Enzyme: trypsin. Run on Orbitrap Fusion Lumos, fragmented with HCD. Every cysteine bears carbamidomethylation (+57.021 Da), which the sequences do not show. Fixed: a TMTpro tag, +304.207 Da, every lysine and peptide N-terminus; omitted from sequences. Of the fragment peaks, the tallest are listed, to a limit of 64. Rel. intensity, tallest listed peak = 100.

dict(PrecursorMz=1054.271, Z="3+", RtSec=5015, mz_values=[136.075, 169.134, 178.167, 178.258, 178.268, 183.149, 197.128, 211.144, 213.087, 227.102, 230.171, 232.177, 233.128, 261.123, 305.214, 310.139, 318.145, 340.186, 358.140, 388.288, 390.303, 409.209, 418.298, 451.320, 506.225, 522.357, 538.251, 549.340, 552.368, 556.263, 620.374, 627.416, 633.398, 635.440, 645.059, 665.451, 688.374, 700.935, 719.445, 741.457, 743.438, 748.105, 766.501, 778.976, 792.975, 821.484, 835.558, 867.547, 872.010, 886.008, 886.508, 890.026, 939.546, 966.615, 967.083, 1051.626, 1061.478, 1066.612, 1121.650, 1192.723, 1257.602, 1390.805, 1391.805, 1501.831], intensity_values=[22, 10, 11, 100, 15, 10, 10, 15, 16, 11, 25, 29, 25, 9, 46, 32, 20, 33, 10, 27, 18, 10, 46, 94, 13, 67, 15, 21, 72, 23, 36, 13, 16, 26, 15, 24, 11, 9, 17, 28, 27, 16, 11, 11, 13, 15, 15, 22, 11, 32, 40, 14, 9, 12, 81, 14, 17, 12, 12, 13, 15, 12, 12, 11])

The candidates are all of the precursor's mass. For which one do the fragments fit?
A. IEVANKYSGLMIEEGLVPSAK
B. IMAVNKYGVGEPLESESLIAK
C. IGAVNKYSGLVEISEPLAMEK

B: IMAVNKYGVGEPLESESLIAK. b and y ions matched: 3 for A, 15 for B and 2 for C.

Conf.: 90%
Fragment matches: 451.320 [y1] | 522.357 [y2] | 635.440 [y3] | 835.558 [y5] | 1051.626 [y7] | 1390.805 [y10] | 418.298 [b1] | 549.340 [b2] | 620.374 [b3] | 719.445 [b4] | 633.398 [b6^2+] | 743.438 [b8^2+] | 792.975 [b9^2+] | 821.484 [b10^2+] | 886.008 [b11^2+] | 1501.831 [y11-H2O] | 390.303 [a1] | 340.186 [EPL internal] | 556.263 [PLESE internal] | 136.075 [imm. Y] | 305.214 [intact tag] | 886.508 [b11^2+ M+1] | 1391.805 [y10 M+1]